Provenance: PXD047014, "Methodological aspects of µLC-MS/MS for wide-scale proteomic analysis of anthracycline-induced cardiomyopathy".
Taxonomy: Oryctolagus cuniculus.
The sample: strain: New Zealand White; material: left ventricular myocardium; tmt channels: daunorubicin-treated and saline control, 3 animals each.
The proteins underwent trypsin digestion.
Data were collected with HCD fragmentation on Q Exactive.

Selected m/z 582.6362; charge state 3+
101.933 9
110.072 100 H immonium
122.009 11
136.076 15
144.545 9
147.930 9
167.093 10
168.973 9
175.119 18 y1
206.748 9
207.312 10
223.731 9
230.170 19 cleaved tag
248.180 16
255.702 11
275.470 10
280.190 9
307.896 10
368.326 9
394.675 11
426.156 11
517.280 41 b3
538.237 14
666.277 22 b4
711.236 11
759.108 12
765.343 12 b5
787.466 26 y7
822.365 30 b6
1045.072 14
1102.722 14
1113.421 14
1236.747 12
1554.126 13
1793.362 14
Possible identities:
  (+229.16)-ATDC(+45.99)VGHDVATLLR | 90%
Modified residues: a TMT 6/10/11-plex tag on the N-terminus and methylthio (MMTS) blocking on C4
Chemical formula: C70[13C]4H125N20[15N]O23S2
Monoisotopic mass: 1744.8803 Da
Precursor error: +3.7 ppm
Backbone bonds with an ion: 6 of 13
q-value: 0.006
Protein: hexokinase (HK1, G1SRI8)
Species: Oryctolagus cuniculus
Measured neutral mass: 1744.887 Da